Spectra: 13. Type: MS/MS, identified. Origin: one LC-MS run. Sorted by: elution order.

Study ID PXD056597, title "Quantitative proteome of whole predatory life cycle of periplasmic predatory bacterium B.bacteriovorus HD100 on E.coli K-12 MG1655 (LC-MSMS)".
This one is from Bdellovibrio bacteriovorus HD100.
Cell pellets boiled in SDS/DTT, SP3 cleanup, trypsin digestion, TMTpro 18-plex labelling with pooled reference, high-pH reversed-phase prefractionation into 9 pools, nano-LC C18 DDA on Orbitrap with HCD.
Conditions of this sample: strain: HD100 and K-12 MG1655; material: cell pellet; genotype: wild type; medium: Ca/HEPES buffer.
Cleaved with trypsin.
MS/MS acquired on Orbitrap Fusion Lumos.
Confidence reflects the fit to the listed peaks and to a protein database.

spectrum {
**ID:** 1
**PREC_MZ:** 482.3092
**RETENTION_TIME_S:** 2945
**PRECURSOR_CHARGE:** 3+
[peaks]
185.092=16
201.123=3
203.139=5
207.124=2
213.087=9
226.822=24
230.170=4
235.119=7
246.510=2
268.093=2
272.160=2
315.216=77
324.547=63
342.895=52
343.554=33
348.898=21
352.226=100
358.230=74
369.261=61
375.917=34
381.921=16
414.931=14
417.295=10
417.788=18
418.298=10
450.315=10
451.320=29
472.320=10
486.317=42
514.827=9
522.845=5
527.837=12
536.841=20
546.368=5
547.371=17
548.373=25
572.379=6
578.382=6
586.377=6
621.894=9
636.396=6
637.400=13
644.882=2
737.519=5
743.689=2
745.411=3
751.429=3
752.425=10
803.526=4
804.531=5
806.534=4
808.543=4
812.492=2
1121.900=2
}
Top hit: (+304.21)-K(+304.21)PHTVAAL (almost certain)
Monoisotopic mass: 1443.9059 Da
Protein match: Soluble lytic murein transglycosylase (Bd2462, Q6MKD7)
Assignments: 203.139 y2, 369.261 b1++, 417.788 b2++, 486.317 b3++, 527.837 b4-H2O++, 536.841 b4++, 586.377 b5++, 621.894 b6++, 737.519 b1

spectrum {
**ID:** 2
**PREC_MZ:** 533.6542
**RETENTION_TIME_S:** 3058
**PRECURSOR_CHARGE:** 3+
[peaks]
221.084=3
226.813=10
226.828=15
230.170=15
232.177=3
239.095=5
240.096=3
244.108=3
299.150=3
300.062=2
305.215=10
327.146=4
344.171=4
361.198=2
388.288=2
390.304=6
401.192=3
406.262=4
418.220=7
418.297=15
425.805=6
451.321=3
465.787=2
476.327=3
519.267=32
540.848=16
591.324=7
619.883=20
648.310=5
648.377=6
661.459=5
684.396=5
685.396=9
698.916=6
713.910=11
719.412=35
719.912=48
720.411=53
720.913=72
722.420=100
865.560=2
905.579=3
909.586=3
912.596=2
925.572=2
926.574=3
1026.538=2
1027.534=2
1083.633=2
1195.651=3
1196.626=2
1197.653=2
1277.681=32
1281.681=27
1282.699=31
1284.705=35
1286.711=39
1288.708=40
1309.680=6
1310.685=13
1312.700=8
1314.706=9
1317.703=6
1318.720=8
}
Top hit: (+304.21)-IK(+304.21)TETGWR (highly likely)
Monoisotopic mass: 1597.9437 Da
Protein match: Glutaredoxin (grxC, Q6MNE8)
Assignments: 305.215 cleaved tag, 344.171 y2-NH3, 361.198 y2, 390.304 a1, 401.192 y3-NH3, 418.220 y3, 418.297 b1, 425.805 b2++, 476.327 b3++, 519.267 y4, 540.848 b4++, 619.883 b6++, 648.310 y5

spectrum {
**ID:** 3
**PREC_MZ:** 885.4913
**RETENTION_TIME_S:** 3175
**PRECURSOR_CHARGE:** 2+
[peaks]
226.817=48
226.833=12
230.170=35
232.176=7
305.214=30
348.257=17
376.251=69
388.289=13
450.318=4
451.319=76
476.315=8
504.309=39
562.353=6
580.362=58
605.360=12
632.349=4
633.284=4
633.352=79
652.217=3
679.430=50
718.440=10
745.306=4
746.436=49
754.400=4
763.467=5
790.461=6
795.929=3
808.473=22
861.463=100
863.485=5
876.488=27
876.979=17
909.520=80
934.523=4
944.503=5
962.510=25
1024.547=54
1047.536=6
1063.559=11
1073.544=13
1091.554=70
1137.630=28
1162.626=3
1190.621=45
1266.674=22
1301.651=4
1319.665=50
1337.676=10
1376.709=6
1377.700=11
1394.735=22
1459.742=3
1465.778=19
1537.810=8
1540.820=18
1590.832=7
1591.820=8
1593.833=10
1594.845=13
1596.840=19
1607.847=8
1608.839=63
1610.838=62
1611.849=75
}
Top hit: (+304.21)-AQEIDTEVEK(+304.21) (almost certain)
Monoisotopic mass: 1768.9704 Da
Protein match: ATP-dependent zinc metalloprotease FtsH 1 (ftsH1, Q6MLS7)
Assignments: 305.214 cleaved tag, 348.257 a1, 376.251 b1, 451.319 y1, 476.315 a2, 504.309 b2, 562.353 y2-H2O, 580.362 y2, 605.360 a3, 633.352 b3, 679.430 y3, 718.440 a4, 746.436 b4, 790.461 y4-H2O, 808.473 y4, 861.463 b5, 876.488 precursor-H2O++, 876.979 precursor-NH3++, 909.520 y5, 944.503 b6-H2O, 962.510 b6, 1024.547 y6, 1063.559 a7, 1073.544 b7-H2O, 1091.554 b7, 1137.630 y7, 1162.626 a8, 1190.621 b8, 1266.674 y8, 1301.651 b9-H2O, 1319.665 b9, 1376.709 y9-H2O, 1377.700 y9-NH3, 1394.735 y9

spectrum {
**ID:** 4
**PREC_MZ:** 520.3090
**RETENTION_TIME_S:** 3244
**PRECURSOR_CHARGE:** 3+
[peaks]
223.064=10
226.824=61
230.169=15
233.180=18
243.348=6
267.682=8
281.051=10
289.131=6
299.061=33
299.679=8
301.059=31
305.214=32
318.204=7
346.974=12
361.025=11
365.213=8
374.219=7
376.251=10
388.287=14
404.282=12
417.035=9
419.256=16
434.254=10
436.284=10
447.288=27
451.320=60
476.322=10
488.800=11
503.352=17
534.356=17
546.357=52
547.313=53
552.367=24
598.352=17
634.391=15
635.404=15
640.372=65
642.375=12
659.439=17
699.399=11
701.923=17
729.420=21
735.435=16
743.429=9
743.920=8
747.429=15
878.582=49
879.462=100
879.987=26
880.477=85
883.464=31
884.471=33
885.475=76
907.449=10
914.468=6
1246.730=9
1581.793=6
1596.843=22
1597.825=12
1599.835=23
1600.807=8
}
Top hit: (+304.21)-NQISLTM(+15.99)K(+304.21) (highly likely)
Monoisotopic mass: 1557.9046 Da
Protein match: S1 motif domain-containing protein (Bd0954, Q6MPA5)
Assignments: 267.682 y2-CH4SO++, 299.679 y2++, 305.214 cleaved tag, 419.256 b1, 451.320 y1, 534.356 y2-CH4SO, 547.313 b2, 598.352 y2, 635.404 y3-CH4SO, 699.399 y3, 729.420 b4-H2O, 747.429 b4

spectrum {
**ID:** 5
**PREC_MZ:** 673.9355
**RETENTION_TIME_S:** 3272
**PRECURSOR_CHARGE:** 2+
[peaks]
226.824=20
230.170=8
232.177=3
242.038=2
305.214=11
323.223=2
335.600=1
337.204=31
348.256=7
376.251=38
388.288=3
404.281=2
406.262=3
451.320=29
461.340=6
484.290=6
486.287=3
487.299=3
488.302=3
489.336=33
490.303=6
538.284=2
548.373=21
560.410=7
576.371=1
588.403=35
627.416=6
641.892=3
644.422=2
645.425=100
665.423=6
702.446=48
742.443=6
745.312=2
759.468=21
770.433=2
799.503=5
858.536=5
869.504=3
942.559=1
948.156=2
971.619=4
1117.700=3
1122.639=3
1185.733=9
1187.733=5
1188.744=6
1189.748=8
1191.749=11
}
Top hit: (+304.21)-ALVNPPK(+304.21) (almost certain)
Monoisotopic mass: 1345.8579 Da
Protein match: Arginine--tRNA ligase (argS, Q6MLI2)
Assignments: 305.214 cleaved tag, 348.256 a1, 376.251 b1, 451.320 y1, 461.340 a2, 489.336 b2, 548.373 y2, 560.410 a3, 588.403 b3, 627.416 y3-H2O, 645.425 y3, 665.423 precursor-NH3++, 702.446 b4, 742.443 y4-NH3, 759.468 y4, 799.503 b5, 858.536 y5, 971.619 y6

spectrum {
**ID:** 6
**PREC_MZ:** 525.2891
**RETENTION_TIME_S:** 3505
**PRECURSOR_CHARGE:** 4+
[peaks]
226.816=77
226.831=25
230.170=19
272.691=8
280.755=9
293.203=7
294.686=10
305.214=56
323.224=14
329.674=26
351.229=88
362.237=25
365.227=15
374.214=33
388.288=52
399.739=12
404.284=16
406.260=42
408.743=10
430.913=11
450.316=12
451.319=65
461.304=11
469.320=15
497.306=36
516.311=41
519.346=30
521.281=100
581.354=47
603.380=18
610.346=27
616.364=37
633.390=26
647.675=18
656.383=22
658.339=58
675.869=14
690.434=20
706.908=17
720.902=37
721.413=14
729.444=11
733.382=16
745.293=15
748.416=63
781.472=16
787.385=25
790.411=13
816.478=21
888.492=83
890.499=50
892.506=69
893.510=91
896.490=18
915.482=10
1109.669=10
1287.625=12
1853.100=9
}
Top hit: (+304.21)-TLNDMK(+304.21)EHFAQR (almost certain)
Monoisotopic mass: 2097.1286 Da
Protein match: Putative methyltransferases (Bd3107, Q6MIP4)
Assignments: 305.214 cleaved tag, 329.674 y5++, 374.214 y3, 406.260 b1, 519.346 b2, 521.281 y4, 610.346 y7++, 616.364 b3-NH3, 633.390 b3, 656.383 b6++, 658.339 y5, 675.869 y8++, 720.902 b7++, 733.382 y9++, 748.416 b4, 787.385 y6

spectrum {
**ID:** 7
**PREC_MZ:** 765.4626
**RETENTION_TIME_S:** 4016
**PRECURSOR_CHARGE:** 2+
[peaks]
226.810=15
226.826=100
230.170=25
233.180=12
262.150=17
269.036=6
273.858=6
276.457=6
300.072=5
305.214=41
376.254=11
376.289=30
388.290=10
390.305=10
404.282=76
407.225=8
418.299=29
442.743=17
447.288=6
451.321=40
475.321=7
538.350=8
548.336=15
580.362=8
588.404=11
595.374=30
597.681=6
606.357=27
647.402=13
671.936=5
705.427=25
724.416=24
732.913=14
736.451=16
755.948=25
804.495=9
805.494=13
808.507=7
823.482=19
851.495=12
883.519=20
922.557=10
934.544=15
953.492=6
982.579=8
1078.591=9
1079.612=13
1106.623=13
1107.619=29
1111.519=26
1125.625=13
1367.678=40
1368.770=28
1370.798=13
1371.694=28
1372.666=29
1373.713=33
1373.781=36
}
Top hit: (+304.21)-AATVFGVEK(+304.21) (highly likely)
Monoisotopic mass: 1528.9110 Da
Protein match: tRNA (guanine-N(1)-)-methyltransferase C-terminal domain-containing protein (Bd2118, Q6ML98)
Assignments: 305.214 cleaved tag, 376.254 b1, 447.288 b2, 451.321 y1, 548.336 b3, 580.362 y2, 647.402 b4, 736.451 y4, 851.495 b6, 883.519 y5, 982.579 y6, 1079.612 b8

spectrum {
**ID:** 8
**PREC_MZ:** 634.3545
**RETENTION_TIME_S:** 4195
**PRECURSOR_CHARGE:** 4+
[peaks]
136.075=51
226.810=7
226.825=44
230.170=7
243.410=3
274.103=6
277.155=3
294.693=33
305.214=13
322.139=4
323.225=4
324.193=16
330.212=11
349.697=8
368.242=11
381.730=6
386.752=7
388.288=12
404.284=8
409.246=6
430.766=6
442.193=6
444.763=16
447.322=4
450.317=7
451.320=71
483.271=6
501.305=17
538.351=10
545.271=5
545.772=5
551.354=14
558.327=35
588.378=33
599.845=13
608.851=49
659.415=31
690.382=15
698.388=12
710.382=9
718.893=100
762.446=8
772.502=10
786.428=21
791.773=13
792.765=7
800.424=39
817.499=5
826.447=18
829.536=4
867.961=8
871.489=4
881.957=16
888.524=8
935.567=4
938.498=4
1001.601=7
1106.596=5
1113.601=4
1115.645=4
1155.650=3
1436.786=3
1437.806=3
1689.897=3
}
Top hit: (+304.21)-RADVAAINTYGYYLAHK(+304.21) (almost certain)
Monoisotopic mass: 2533.3938 Da
Assignments: 136.075 Y immonium, 277.155 internal YL, 294.693 y2++, 305.214 cleaved tag, 322.139 internal TYG, 324.193 b3++, 330.212 y3++, 386.752 y4++, 409.246 b5++, 444.763 b6++, 451.320 y1, 501.305 b7++, 558.327 b8++, 588.378 y2, 599.845 b9-H2O++, 608.851 b9++, 659.415 y3, 690.382 b10++, 710.382 y9++, 718.893 b11++, 772.502 y4, 800.424 b12++, 871.489 b6-NH3, 881.957 b13++, 888.524 b6, 935.567 y5, 938.498 b14++, 1001.601 b7, 1115.645 b8, 1155.650 y7, 1436.786 b11

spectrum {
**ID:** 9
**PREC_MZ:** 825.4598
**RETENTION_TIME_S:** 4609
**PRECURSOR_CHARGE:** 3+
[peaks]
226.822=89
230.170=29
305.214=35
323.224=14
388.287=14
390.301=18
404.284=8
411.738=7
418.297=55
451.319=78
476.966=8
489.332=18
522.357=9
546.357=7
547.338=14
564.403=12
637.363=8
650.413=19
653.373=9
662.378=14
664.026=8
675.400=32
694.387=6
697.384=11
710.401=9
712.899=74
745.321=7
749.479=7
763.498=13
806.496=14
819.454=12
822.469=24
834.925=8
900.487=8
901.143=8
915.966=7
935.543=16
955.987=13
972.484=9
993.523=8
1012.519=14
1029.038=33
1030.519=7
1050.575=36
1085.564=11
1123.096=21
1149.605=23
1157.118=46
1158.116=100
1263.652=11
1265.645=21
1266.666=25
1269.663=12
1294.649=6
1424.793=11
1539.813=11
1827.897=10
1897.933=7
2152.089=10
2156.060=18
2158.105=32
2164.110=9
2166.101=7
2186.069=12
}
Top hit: (+304.21)-LAGEFLDAYNNRGNAIK(+304.21) (almost certain)
Monoisotopic mass: 2473.3575 Da
Protein match: Small ribosomal subunit protein uS7 (rpsG, Q6MJ12)
Assignments: 305.214 cleaved tag, 390.301 a1, 418.297 b1, 451.319 y1, 489.332 b2, 546.357 b3, 564.403 y2, 675.400 b4, 712.899 y10++, 749.479 y4, 806.496 y5, 819.454 precursor-H2O+++, 822.469 b5, 834.925 b12++, 900.487 y13++, 935.543 b6, 955.987 b15++, 993.523 y15++, 1012.519 b16++, 1029.038 y16++, 1050.575 b7, 1266.666 b9-H2O, 1424.793 y10, 1539.813 y11

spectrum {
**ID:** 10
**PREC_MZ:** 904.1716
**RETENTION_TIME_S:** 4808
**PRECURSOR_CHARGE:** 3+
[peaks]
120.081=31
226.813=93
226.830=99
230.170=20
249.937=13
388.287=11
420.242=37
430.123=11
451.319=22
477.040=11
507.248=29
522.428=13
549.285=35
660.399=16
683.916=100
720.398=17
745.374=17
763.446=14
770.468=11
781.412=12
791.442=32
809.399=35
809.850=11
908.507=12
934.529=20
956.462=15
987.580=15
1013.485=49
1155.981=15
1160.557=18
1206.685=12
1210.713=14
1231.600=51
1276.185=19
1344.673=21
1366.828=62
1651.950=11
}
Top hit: (+304.21)-DEPYFGFAIPGTNNK(+304.21)K(+304.21) (almost certain)
Monoisotopic mass: 2709.4948 Da
Protein match: Methionine--tRNA ligase (metG, Q6MMA3)
Assignments: 120.081 F immonium, 420.242 b1, 451.319 y1, 549.285 b2, 683.916 y7++, 809.399 b4, 956.462 b5, 1013.485 b6, 1160.557 b7, 1231.600 b8, 1344.673 b9, 1366.828 y7

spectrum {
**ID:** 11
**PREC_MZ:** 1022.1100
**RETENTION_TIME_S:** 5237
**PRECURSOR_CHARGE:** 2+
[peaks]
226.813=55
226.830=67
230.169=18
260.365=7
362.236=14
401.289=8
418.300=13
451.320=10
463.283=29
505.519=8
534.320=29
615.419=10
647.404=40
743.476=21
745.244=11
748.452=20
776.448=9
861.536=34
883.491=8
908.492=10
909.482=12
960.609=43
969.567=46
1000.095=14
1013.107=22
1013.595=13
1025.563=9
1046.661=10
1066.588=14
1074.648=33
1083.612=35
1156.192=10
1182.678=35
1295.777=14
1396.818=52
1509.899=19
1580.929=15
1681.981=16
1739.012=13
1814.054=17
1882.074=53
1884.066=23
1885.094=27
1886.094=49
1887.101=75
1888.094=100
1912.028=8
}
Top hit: (+304.21)-GTAITLVNPEQLTLLR (almost certain)
Monoisotopic mass: 2042.2060 Da
Protein match: ATP-dependent RNA helicase (deaD, Q6MN50)
Assignments: 362.236 b1, 401.289 y3, 463.283 b2, 534.320 b3, 615.419 y5, 647.404 b4, 743.476 y6, 748.452 b5, 861.536 b6, 960.609 b7, 969.567 y8, 1013.107 precursor-H2O++, 1013.595 precursor-NH3++, 1066.588 y9-NH3, 1074.648 b8, 1083.612 y9, 1182.678 y10, 1295.777 y11, 1396.818 y12, 1509.899 y13, 1580.929 y14, 1681.981 y15

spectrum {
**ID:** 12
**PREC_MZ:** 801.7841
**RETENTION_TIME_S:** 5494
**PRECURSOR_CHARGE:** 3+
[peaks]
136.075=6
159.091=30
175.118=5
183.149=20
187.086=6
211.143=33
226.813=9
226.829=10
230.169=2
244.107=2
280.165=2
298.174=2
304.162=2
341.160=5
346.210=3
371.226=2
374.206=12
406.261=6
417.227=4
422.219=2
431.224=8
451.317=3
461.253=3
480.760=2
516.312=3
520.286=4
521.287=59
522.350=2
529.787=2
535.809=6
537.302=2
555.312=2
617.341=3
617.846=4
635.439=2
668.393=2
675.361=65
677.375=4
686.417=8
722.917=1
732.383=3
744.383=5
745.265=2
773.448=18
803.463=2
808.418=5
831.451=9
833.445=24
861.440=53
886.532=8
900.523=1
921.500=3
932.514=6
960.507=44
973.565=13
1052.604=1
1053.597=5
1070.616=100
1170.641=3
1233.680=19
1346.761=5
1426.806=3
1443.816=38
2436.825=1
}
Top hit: (+304.21)-TDPGWVPLYPSISGLLVER (highly likely)
Monoisotopic mass: 2402.3170 Da
Protein match: Phosphoenolpyruvate synthase (ppsA, Q6MIK2)
Assignments: 136.075 Y immonium, 159.091 W immonium, 175.118 y1, 183.149 internal PL-CO, 211.143 internal PL, 244.107 internal GW, 280.165 internal PSI-H2O, 298.174 internal PSI, 304.162 y2, 341.160 internal PGW, 371.226 internal ISGL, 374.206 internal PLY, 406.261 b1, 516.312 y4, 521.287 b2, 535.809 y10++, 555.312 internal PSISGL, 617.341 y11++, 617.846 y11++ isotope, 675.361 b4, 686.417 y6, 773.448 y7, 833.445 a5, 861.440 b5, 886.532 y8, 932.514 a6, 960.507 b6, 973.565 y9, 1052.604 y10-H2O, 1053.597 y10-NH3, 1070.616 y10, 1170.641 b8, 1233.680 y11, 1346.761 y12, 1443.816 y13

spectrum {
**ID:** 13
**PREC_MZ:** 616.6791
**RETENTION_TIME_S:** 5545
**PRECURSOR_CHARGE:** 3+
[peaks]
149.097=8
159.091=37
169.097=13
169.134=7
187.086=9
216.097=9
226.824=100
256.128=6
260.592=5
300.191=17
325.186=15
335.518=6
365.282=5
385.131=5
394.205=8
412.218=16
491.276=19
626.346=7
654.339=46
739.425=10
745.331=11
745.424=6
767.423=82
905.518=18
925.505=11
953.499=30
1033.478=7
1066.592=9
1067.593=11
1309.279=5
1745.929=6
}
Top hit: (+304.21)-ADYLWLAPVQSPAL (highly likely)
Monoisotopic mass: 1847.0154 Da
Protein match: Conserved hypothetical iron-regulated protein (Bd2410, Q6MKI0)
Assignments: 159.091 W immonium, 169.097 internal AP, 216.097 internal QS, 256.128 internal SPA, 300.191 y3, 325.186 internal PVQ, 412.218 internal PVQS, 491.276 b2, 626.346 a3, 654.339 b3, 739.425 a4, 767.423 b4, 925.505 a5, 953.499 b5, 1066.592 b6, 1067.593 b6 isotope